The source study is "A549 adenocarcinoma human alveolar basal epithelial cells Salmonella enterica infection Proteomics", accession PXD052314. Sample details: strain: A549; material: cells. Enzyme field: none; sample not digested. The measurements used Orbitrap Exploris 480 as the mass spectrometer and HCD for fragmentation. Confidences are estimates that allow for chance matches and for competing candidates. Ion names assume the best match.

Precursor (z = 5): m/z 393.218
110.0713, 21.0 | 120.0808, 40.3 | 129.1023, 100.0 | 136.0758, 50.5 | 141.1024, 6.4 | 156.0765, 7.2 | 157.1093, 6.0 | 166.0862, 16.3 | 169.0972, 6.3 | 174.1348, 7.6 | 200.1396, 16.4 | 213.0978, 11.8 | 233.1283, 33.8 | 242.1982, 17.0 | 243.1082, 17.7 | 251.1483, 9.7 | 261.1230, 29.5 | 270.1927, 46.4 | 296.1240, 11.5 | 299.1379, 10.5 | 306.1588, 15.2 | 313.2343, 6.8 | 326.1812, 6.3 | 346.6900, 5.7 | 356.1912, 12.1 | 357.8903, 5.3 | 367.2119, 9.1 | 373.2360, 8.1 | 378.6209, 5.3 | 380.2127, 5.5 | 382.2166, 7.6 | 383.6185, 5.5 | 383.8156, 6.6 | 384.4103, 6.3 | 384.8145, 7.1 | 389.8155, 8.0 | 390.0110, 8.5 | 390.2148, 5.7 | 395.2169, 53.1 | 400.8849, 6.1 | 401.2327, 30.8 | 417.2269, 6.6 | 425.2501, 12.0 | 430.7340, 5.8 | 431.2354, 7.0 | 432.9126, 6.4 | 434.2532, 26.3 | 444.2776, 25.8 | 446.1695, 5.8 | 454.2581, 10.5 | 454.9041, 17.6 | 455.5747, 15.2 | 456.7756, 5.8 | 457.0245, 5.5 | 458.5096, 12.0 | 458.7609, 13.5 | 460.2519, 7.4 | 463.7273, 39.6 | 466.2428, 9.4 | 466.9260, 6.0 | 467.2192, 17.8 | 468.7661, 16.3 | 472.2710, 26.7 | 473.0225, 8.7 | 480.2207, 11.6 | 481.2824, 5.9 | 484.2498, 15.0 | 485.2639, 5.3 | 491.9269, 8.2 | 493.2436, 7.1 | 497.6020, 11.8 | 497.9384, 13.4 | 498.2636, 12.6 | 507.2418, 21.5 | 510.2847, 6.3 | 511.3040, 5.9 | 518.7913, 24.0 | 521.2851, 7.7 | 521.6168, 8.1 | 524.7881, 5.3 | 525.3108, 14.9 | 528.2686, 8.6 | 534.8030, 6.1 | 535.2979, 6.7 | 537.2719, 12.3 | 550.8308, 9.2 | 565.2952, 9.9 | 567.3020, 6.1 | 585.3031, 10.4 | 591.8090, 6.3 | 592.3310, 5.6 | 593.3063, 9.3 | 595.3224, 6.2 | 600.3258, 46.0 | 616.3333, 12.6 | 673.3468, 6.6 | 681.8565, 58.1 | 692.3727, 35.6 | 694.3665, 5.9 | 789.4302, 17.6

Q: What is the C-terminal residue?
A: That is methionine (M).

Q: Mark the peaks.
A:
- y2 +RM, 306.1588
- y3 +K, 434.2532
- y4 +M, 565.2952
- y6^2 +IT, 390.2148
- y8^2 +TR, 518.7913
- y9^2 +Y, 600.3258
- y10^2 +Y, 681.8565
- y10^3, 454.9041
- y11^3 +K, 497.6020
- y12^3 +A, 521.2851
- b2 +RI, 270.1927
- b3 +M, 401.2327
- b4 +A, 472.2710
- b6^2 +KY, 382.2166
- b9^2 +YTR, 592.3310
- b9^3, 395.2169
- b10^3 +I, 432.9126
- b12^3 +TM, 510.2847
- y3-NH3, 417.2269
- y9-NH3^2, 591.8090
- y10-NH3^2, 673.3468
- b4-H2O, 454.2581
- a2, 242.1982
- a3, 373.2360
- a4, 444.2776
- p-NH3^5, 389.8155
- imm(Y), 136.0758
- y11^3+i, 497.9384
- y12^3+i, 521.6168

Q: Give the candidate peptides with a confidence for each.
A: RIMAKYYTRITMKRM (almost certain, 99%)

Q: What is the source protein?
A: 26S proteasome non-ATPase regulatory subunit 12 (PSMD12, O00232, Homo sapiens), residues 364 to 378.